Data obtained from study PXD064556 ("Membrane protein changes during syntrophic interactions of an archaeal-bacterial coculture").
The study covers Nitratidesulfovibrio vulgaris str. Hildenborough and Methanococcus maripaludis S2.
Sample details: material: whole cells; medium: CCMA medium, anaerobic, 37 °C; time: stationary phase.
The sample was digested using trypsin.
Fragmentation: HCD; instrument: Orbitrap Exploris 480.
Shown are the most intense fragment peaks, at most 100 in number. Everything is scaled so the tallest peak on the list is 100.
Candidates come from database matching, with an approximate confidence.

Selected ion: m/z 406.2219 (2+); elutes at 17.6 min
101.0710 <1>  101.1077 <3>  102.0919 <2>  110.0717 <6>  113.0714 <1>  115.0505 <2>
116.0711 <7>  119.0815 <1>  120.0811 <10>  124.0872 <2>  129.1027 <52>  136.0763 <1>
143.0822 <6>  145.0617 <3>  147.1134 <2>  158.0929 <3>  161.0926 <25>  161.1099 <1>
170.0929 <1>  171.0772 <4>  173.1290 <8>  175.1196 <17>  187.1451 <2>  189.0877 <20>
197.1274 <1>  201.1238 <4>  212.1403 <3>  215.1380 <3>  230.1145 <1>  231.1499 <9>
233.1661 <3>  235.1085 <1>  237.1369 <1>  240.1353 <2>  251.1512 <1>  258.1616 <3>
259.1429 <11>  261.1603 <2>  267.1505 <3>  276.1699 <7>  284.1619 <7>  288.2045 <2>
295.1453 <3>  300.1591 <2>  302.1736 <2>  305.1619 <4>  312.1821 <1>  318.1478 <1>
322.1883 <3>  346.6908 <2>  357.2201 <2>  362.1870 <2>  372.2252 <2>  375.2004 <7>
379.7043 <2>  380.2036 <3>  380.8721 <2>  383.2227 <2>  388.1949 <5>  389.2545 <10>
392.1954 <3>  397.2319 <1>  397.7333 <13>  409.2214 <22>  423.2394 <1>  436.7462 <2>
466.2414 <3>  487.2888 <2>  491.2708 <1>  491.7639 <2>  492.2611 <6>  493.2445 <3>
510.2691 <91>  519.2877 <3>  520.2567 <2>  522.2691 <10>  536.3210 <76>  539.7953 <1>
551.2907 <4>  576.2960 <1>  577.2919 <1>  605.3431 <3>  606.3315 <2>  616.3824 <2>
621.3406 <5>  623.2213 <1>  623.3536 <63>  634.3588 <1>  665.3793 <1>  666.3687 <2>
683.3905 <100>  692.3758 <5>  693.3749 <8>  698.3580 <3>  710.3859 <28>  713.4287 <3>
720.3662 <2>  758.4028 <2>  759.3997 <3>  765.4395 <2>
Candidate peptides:
1. TSITSFR (confidence 0.99)
Modifications: none
Formula: C35H58N10O12
Bond coverage: 6 of 6
Protein match: 2-dehydro-3-deoxyphosphooctonate aldolase (kdsA, P61654)
Residues: 62-68
Organism: Nitratidesulfovibrio vulgaris
Precursor neutral mass: 810.429 Da
Peak identities: y1 +R (175.12), y2 +F (322.19), y3 +S (409.22), y4 +T (510.27), y5 +I (623.35), y5 2+ (312.18), y6 +S (710.39), b2 +TS (189.09), b3 +I (302.17), y1-NH3 (158.09), y2-NH3 (305.16), y3-NH3 (392.20), y4-H2O (492.26), y4-NH3 (493.24), y5-H2O (605.34), y5-NH3 (606.33), y6-H2O (692.38), y6-H2O 2+ (346.69), b2-H2O (171.08), b3-H2O (284.16), a2 (161.09), int(SI-CO) (173.13), int(IT-CO) (187.15), int(IT-H2O) (197.13), int(SI) (201.12), int(IT) (215.14), int(SF) (235.11), immonium F (120.08)
Likely co-fragmented peptide: GGTQLHVFAER, 3+, precursor 405.55. Ions: b2 (115.05), y3 (375.20), y4 (522.27), y5 (621.34), b7 (693.37), y6 (758.40)